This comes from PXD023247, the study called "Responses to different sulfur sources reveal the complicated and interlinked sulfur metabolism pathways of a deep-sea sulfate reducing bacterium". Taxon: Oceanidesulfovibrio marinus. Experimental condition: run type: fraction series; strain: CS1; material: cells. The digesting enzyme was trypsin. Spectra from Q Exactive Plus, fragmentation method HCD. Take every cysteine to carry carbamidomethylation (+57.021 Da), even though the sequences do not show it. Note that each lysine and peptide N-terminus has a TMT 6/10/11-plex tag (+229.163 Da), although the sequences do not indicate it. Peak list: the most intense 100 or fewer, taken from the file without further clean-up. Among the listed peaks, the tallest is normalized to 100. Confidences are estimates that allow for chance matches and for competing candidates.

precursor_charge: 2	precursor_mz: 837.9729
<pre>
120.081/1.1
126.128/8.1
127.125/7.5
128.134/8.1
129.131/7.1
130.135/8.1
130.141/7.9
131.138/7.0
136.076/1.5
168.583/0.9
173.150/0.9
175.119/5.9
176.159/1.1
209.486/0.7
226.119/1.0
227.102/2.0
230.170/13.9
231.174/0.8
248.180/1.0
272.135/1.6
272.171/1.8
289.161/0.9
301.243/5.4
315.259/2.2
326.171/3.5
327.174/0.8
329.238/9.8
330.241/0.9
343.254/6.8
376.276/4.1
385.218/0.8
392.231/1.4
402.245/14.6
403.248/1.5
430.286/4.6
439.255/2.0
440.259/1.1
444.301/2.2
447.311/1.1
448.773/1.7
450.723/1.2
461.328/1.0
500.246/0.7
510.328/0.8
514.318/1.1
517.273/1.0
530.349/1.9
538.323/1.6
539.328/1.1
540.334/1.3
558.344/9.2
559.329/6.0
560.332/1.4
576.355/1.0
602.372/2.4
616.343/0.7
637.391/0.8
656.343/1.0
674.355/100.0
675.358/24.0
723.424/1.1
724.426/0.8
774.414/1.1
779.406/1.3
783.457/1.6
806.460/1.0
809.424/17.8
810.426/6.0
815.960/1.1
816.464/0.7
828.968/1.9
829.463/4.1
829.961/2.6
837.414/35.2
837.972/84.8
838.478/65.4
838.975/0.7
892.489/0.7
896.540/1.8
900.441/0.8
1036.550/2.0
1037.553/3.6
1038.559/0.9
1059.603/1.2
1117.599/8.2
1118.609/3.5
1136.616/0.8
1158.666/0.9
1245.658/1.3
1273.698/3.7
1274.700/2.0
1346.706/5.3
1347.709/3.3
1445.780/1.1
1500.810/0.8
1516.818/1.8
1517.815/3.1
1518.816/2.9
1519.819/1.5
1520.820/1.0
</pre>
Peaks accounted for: y1 +R = 175.119, y2 +N = 289.161, y3 +L = 402.245, y4 +D = 517.273, y5 +V = 616.343, y6 +Y = 779.406, y7 +L = 892.489, y9 +PQ = 1117.599, y10 +Q = 1245.658, y11 +T = 1346.706, b1 +V = 329.238, b2 +T = 430.286, b3 +Q = 558.344, b5 +PQ = 783.457, b6 +L = 896.540, b7 +Y = 1059.603, b8 +V = 1158.666, b9 +D = 1273.698, y2-NH3 = 272.135, y3-NH3 = 385.218, y4-NH3 = 500.246, b3-H2O = 540.334, b4-H2O = 637.391, a1 = 301.243, a3 = 530.349, parent-H2O 2+ = 828.968, parent-NH3 2+ = 829.463, parent 2+ = 837.972, immonium Y = 136.076, tag ion = 230.170, reporter ion = 126.128, reporter ion = 127.125, reporter ion = 128.134, reporter ion = 129.131, reporter ion = 130.135, reporter ion = 130.141, reporter ion = 131.138, tag ion iso1 = 231.174, b1 iso1 = 330.241, y3 iso1 = 403.248, parent-NH3 2+ iso1 = 829.961, parent 2+ iso1 = 838.478, parent 2+ iso2 = 838.975, y9 iso1 = 1118.609, b9 iso1 = 1274.700, y11 iso1 = 1347.709
Proposed sequence: VTQPQLYVDLNR
How sure: 99%
Modified residues: only the fixed ones | Molecular formula: C72[13C]4H124N19[15N]O22 | Precursor error: +0.5 ppm | Cleavages seen: 10 of 11 | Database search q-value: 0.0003 | Precursor neutral mass: 1673.931 Da